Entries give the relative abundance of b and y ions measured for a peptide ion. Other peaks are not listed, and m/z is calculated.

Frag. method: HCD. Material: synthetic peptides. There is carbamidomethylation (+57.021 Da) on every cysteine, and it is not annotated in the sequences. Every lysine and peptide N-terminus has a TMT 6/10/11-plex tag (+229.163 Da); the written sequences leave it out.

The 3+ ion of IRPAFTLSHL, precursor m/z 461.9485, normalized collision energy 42
#1 132.102 | 10 (y1)
#2 250.181 | 10 (b2++)
#3 269.161 | 36 (y2)
#4 334.226 | 13 (b4++)
#5 343.254 | 17 (b1)
#6 356.193 | 9 (y3)
#7 407.760 | 25 (b5++)
#8 458.284 | 100 (b6++)
#9 499.355 | 8 (b2)
#10 514.826 | 44 (b7++)
#11 558.342 | 27 (b8++)
#12 667.445 | 4 (b4)
#13 814.514 | 10 (b5)
#14 915.561 | 28 (b6)
#15 1028.645 | 4 (b7)

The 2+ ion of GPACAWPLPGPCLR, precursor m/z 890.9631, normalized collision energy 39
#1 175.119 | 52 (y1)
#2 287.192 | 77 (b1)
#3 288.203 | 14 (y2)
#4 384.244 | 8 (b2)
#5 448.234 | 3 (y3)
#6 455.282 | 32 (b3)
#7 545.286 | 16 (y4)
#8 602.308 | 11 (y5)
#9 615.312 | 72 (b4)
#10 686.349 | 100 (b5)
#11 699.361 | 86 (y6)
#12 812.445 | 9 (y7)
#13 872.429 | 80 (b6)
#14 909.497 | 99 (y8)
#15 969.481 | 7 (b7)
#16 1082.565 | 24 (b8)
#17 1095.577 | 23 (y9)
#18 1166.614 | 16 (y10)
#19 1236.640 | 5 (b10)
#20 1326.645 | 7 (y11)
#21 1397.682 | 3 (y12)
#22 1494.734 | 12 (y13)
#23 1606.807 | 2 (b13)

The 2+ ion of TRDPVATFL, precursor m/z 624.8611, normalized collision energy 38
#1 132.102 | 14 (y1)
#2 279.170 | 78 (y2)
#3 331.218 | 4 (b1)
#4 350.203 | 9 (b4++)
#5 380.218 | 5 (y3)
#6 399.737 | 42 (b5++)
#7 435.256 | 68 (b6++)
#8 451.255 | 2 (y4)
#9 485.780 | 100 (b7++)
#10 487.319 | 11 (b2)
#11 559.314 | 43 (b8++)
#12 602.346 | 56 (b3)
#13 647.376 | 9 (y6)
#14 699.399 | 2 (b4)
#15 798.467 | 12 (b5)
#16 869.504 | 23 (b6)
#17 918.504 | 2 (y8)
#18 970.552 | 21 (b7)
#19 1117.620 | 2 (b8)

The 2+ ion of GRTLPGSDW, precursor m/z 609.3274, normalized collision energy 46
#1 205.097 | 100 (y1)
#2 287.192 | 32 (b1)
#3 320.124 | 45 (y2)
#4 329.216 | 18 (b4++)
#5 377.742 | 14 (b5++)
#6 406.253 | 18 (b6++)
#7 443.293 | 41 (b2)
#8 449.769 | 18 (b7++)
#9 507.283 | 50 (b8++)
#10 544.340 | 23 (b3)
#11 561.230 | 86 (y5)
#12 657.424 | 14 (b4)
#13 754.477 | 5 (b5)
#14 811.499 | 9 (b6)
#15 1013.558 | 5 (b8)

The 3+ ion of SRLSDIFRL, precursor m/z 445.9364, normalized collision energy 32
#1 132.102 | 8 (y1)
#2 237.155 | 18 (b2++)
#3 394.727 | 100 (b5++)
#4 435.271 | 41 (y3)
#5 451.269 | 28 (b6++)
#6 524.803 | 22 (b7++)
#7 548.355 | 34 (y4)
#8 663.382 | 16 (y5)
#9 750.414 | 17 (y6)
#10 863.499 | 7 (y7)

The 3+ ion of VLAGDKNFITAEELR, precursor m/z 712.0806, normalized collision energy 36
#1 175.119 | 54 (y1)
#2 288.203 | 96 (y2)
#3 329.239 | 49 (b1)
#4 417.246 | 19 (y3)
#5 442.323 | 31 (b2)
#6 513.360 | 16 (b3)
#7 521.837 | 13 (b6++)
#8 578.858 | 34 (b7++)
#9 617.325 | 3 (y5)
#10 652.392 | 44 (b8++)
#11 685.408 | 47 (b5)
#12 708.934 | 57 (b9++)
#13 718.373 | 26 (y6)
#14 725.417 | 100 (y10++)
#15 759.458 | 32 (b10++)
#16 794.977 | 23 (b11++)
#17 811.441 | 22 (y12++)
#18 831.457 | 9 (y7)
#19 846.960 | 32 (y13++)
#20 859.498 | 60 (b12++)
#21 903.502 | 69 (y14++)
#22 924.019 | 78 (b13++)
#23 978.525 | 14 (y8)
#24 980.561 | 29 (b14++)
#25 1092.568 | 5 (y9)

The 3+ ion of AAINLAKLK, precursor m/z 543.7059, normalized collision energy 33
#1 301.207 | 62 (b1)
#2 372.244 | 50 (b2)
#3 376.276 | 75 (y1)
#4 423.812 | 38 (y3++)
#5 459.331 | 50 (y4++)
#6 485.328 | 38 (b3)
#7 489.360 | 62 (y2)
#8 515.873 | 38 (y5++)
#9 570.879 | 100 (b7++)
#10 572.895 | 62 (y6++)
#11 599.371 | 38 (b4)
#12 627.421 | 62 (b8++)
#13 629.437 | 50 (y7++)
#14 664.955 | 88 (y8++)
#15 712.456 | 25 (b5)
#16 783.493 | 12 (b6)
#17 846.618 | 12 (y3)

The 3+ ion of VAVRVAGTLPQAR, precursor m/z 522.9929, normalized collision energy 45
#1 175.119 | 100 (y1)
#2 236.137 | 9 (y4++)
#3 246.156 | 16 (y2)
#4 328.226 | 21 (b4++)
#5 329.239 | 39 (b1)
#6 374.215 | 8 (y3)
#7 400.276 | 77 (b2)
#8 413.279 | 3 (b6++)
#9 441.790 | 10 (b7++)
#10 471.267 | 68 (y4)
#11 492.314 | 52 (b8++)
#12 499.344 | 38 (b3)
#13 548.856 | 36 (b9++)
#14 584.352 | 19 (y5)
#15 597.382 | 6 (b10++)
#16 619.870 | 7 (y12++)
#17 661.411 | 7 (b11++)
#18 685.399 | 12 (y6)
#19 696.930 | 5 (b12++)
#20 742.421 | 41 (y7)
#21 813.458 | 50 (y8)
#22 882.572 | 3 (b7)
#23 912.526 | 36 (y9)
#24 983.620 | 10 (b8)
#25 1096.704 | 3 (b9)
#26 1167.696 | 1 (y11)

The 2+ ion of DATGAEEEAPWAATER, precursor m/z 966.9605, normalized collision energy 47
#1 175.119 | 54 (y1)
#2 304.162 | 8 (y2)
#3 345.197 | 100 (b1)
#4 405.209 | 5 (y3)
#5 416.234 | 30 (b2)
#6 476.246 | 6 (y4)
#7 517.282 | 19 (b3)
#8 547.283 | 6 (y5)
#9 574.303 | 33 (b4)
#10 645.341 | 31 (b5)
#11 733.363 | 1 (y6)
#12 774.383 | 31 (b6)
#13 830.416 | 6 (y7)
#14 901.453 | 6 (y8)
#15 903.426 | 21 (b7)
#16 1030.495 | 2 (y9)
#17 1032.468 | 14 (b8)
#18 1103.505 | 5 (b9)
#19 1159.538 | 1 (y10)

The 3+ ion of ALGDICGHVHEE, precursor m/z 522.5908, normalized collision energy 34
#1 148.060 | 5 (y1)
#2 277.103 | 1 (y2)
#3 301.207 | 6 (b1)
#4 325.648 | 3 (y5++)
#5 354.159 | 4 (y6++)
#6 414.162 | 20 (y3)
#7 414.291 | 6 (b2)
#8 434.174 | 8 (y7++)
#9 471.313 | 11 (b3)
#10 490.716 | 4 (y8++)
#11 527.271 | 22 (b8++)
#12 576.805 | 11 (b9++)
#13 586.340 | 100 (b4)
#14 645.335 | 11 (b10++)
#15 650.289 | 5 (y5)
#16 699.424 | 18 (b5)
#17 707.311 | 16 (y6)
#18 709.856 | 2 (b11++)
#19 859.455 | 3 (b6)
#20 867.341 | 11 (y7)
#21 916.476 | 6 (b7)
#22 1053.535 | 2 (b8)